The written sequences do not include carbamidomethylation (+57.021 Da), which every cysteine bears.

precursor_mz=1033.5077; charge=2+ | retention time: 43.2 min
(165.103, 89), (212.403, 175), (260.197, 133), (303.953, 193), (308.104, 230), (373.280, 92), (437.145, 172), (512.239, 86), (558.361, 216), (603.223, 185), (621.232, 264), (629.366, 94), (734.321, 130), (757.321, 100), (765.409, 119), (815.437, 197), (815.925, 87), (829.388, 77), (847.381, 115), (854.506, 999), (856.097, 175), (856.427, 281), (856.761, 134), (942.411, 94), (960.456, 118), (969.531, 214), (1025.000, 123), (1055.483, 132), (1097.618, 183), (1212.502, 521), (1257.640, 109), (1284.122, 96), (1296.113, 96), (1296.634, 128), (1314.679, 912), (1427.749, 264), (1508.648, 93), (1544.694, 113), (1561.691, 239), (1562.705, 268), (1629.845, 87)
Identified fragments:
m/z 260.197: y2
m/z 373.280: y3
m/z 558.361: y5
m/z 854.506: y8
m/z 969.531: y9
m/z 1097.618: y10
m/z 1257.640: y11
m/z 1314.679: y12
m/z 1427.749: y13
m/z 1629.845: y15
m/z 815.437: y15^2
m/z 308.104: b2
m/z 437.145: b3
m/z 1212.502: b10
m/z 1508.648: b13
m/z 847.381: b15^2
m/z 960.456: b17^2
m/z 621.232: b5-H2O
m/z 734.321: b6-H2O
m/z 1025.000: precursor-NH3^2
Proposed peptide: FCETTIGCKDPAQGQLLK
Probability: 99%
Modifications: only the fixed ones; Chemical formula: C88H144N24O29S2; Theoretical neutral mass: 2064.9972 Da; Error: +1.7 ppm; Intensity explained: 64%; Bonds covered: 12 of 17; Source protein: Glycerol-3-phosphate dehydrogenase [NAD(+)], cytoplasmic (Gpd1, P13707); Location: 161-178; Measured neutral mass: 2065.001 Da; Order not shown by the fragments: F1-C2, P11-Q13, G14-Q15

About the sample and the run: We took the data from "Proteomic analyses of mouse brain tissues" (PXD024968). The sample was taken from Mus musculus. Proteolytic enzyme: trypsin. How were the spectra acquired? On Q Exactive HF, using HCD.